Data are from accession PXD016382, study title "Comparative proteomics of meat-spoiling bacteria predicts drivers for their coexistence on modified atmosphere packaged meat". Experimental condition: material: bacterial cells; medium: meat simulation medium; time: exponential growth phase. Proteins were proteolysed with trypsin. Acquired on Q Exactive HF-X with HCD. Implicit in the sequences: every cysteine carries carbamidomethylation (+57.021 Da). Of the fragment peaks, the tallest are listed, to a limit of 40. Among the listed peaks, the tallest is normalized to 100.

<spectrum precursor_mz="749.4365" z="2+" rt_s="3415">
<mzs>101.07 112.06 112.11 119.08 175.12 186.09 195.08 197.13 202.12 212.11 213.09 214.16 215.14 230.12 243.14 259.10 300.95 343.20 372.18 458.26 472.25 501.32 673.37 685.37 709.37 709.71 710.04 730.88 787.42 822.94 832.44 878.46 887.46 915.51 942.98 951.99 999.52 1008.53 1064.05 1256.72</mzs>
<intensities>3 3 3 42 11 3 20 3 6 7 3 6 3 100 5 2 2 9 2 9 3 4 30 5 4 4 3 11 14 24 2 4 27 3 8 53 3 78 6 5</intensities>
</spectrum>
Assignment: QIPLTLFPGQEVR
How sure: 0.90
Chemical formula: C69H112N18O19 | Precursor mass error: +15.6 ppm | Backbone bonds with an ion: 4 of 12 | Observed mass: 1496.858 Da | Residues the ladder does not order: Q1-I2, P3-L6, P8-V12
Assignments:
101.07	a1
175.12	y1
214.16	a2
685.37	y6
832.44	y7
1256.72	y11